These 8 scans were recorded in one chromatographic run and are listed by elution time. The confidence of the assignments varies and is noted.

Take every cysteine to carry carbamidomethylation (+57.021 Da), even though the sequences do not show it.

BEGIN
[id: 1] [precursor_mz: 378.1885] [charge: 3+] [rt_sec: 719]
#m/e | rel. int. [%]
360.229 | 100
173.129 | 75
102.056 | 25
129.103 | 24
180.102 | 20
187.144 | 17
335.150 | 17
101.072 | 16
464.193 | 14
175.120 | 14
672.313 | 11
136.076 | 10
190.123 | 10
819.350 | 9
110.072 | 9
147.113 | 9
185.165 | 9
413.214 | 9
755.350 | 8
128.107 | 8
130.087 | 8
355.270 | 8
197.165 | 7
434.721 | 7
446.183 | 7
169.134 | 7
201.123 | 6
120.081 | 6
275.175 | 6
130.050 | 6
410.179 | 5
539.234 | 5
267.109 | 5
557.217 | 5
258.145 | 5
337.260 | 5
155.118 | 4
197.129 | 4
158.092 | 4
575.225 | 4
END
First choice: TVIM[Oxidation]MQHEK
Probability: 0.80
Competing matches: other [0.20]
Observed mass: 1131.544 Da
Assigned peaks:
101.072	imm Q
102.056	imm E
110.072	imm H
129.103	y1-H2O
130.087	y1-NH3
147.113	y1
173.129	a2
201.123	b2
258.145	y2-H2O
410.179	y6++
413.214	y3
672.313	y5
755.350	y6-CH4SO
819.350	y6

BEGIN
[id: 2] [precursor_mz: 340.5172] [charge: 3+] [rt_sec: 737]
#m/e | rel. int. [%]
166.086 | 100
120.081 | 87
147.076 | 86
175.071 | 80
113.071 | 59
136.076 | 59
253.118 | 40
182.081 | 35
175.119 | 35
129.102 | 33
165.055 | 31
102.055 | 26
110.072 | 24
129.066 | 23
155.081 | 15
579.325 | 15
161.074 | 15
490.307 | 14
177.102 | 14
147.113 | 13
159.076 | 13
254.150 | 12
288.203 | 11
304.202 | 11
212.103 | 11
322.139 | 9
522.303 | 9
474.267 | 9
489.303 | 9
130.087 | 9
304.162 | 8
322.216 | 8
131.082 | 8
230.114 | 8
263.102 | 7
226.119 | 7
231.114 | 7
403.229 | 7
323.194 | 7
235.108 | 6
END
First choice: none found
Observed mass: 1018.530 Da

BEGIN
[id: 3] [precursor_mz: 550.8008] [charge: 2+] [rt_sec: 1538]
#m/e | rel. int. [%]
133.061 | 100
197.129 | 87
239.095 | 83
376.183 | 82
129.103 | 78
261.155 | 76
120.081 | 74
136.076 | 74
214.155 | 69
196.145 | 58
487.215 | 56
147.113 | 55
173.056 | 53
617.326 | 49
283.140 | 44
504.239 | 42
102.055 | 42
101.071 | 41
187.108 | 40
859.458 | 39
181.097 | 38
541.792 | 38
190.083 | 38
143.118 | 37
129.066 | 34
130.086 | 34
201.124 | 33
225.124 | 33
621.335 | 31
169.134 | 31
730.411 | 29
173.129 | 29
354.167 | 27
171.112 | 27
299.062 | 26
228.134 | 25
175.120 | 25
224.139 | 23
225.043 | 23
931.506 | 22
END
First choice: QIELIQN[Deamidated]GGK
Probability: 0.99
Chemical formula: C47H81N13O17 | Observed mass: 1099.587 Da
Assigned peaks:
101.071	a1
102.055	imm E
129.103	y1-H2O
130.086	y1-NH3
147.113	y1
187.108	y2-NH3
214.155	a2
224.139	b2-H2O
225.124	b2-NH3
261.155	y3
354.167	b3-NH3
376.183	y4
487.215	y5-NH3
504.239	y5
541.792	parent-H2O++
617.326	y6
730.411	y7
859.458	y8

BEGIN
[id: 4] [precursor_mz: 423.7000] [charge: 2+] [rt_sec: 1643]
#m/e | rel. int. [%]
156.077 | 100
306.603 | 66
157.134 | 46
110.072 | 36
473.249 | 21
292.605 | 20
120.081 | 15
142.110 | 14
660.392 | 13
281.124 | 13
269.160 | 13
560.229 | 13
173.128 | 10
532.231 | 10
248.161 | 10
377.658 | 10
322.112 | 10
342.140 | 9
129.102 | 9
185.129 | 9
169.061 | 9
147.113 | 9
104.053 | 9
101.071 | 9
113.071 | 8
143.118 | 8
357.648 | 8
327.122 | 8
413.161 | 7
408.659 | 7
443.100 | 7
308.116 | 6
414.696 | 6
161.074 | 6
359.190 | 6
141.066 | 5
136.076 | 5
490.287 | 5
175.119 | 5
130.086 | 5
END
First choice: QGGMGFIH
Probability: 0.65
Competing matches: other [0.35]
Observed mass: 845.385 Da
Assigned peaks:
101.071	a1
104.053	imm M
110.072	imm H
120.081	imm F
156.077	y1
169.061	b2-NH3
269.160	y2
413.161	b5-H2O
414.696	parent-H2O++
473.249	y4
560.229	b6-H2O

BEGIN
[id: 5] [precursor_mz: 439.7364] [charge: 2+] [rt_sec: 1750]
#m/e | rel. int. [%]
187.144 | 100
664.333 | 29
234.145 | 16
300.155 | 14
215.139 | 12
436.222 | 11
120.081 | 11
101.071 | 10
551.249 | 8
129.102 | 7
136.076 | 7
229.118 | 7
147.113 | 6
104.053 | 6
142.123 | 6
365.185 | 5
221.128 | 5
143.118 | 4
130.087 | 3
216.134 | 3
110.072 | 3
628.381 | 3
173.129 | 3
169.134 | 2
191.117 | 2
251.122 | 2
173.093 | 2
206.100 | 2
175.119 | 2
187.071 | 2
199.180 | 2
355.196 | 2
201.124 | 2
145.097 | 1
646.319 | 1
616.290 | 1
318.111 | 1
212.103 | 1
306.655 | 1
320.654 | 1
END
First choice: TILDAMSK
Probability: 0.99
Chemical formula: C37H67N9O13S | Observed mass: 877.458 Da
Assigned peaks:
104.053	imm M
129.102	y1-H2O
130.087	y1-NH3
147.113	y1
187.071	DA internal
187.144	a2
201.124	LD-CO internal
215.139	b2
216.134	y2-H2O
229.118	LD internal
234.145	y2
300.155	LDA internal
318.111	DAM internal
365.185	y3
436.222	y4
551.249	y5
646.319	y6-H2O
664.333	y6

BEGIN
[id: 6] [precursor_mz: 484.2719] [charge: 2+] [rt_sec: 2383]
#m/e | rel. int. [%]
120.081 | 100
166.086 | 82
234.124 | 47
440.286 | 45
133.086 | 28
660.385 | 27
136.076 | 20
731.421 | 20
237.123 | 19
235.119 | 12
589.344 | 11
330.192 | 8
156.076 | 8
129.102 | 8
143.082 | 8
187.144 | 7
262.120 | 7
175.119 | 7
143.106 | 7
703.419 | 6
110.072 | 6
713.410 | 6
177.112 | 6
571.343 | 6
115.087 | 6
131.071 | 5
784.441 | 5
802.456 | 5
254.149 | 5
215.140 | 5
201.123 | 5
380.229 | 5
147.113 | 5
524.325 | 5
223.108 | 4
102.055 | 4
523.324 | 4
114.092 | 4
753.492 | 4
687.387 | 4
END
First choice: HPIAGLAAAF
Probability: 0.99
Chemical formula: C46H70N12O11 | Observed mass: 966.529 Da
Assigned peaks:
110.072	imm H
115.087	AA-CO internal
120.081	imm F
143.082	AA internal
166.086	y1
235.119	b2
237.123	y2
330.192	b3-H2O
523.324	PIAGLA internal
589.344	b6
660.385	b7
713.410	b8-H2O
731.421	b8
784.441	b9-H2O
802.456	b9

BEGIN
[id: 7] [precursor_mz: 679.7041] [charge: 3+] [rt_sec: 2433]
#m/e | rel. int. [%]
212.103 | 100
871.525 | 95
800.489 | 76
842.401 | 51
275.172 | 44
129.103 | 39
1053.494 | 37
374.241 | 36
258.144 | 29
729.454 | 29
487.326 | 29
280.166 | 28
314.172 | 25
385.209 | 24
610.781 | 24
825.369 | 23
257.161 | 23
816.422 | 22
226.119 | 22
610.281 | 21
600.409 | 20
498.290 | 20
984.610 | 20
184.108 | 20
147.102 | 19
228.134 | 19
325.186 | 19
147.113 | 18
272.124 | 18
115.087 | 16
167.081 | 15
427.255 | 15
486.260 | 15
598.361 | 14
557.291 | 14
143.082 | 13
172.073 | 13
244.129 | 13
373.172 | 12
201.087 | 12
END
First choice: none found
Observed mass: 2036.090 Da

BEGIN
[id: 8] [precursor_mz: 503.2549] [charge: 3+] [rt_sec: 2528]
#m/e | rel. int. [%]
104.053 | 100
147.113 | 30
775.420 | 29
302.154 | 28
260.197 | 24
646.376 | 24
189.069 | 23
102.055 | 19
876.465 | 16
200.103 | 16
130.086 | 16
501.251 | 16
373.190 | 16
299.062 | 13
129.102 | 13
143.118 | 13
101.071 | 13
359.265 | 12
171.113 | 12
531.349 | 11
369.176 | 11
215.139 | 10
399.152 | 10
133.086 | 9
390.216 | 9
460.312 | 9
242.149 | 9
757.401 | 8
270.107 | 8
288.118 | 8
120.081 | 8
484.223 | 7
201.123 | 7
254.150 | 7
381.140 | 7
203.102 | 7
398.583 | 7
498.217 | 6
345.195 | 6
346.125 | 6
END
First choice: MGLAQMTEDATVIK
Probability: 0.99
Chemical formula: C63H110N16O22S2 | Observed mass: 1506.743 Da
Assigned peaks:
101.071	imm Q
102.055	imm E
104.053	imm M
129.102	y1-H2O
130.086	y1-NH3
143.118	GL-CO internal
147.113	y1
171.113	GL internal
189.069	b2
200.103	AQ internal
201.123	TV internal
242.149	GLA internal
260.197	y2
270.107	DAT-H2O internal
288.118	DAT internal
302.154	b3
345.195	a4
346.125	TED internal
359.265	y3
373.190	b4
460.312	y4
484.223	b5-NH3
501.251	b5
531.349	y5
646.376	y6
757.401	y7-H2O
775.420	y7
876.465	y8

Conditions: Proteolytic enzyme: trypsin. Fragment spectra were generated by HCD and measured on Q Exactive HF.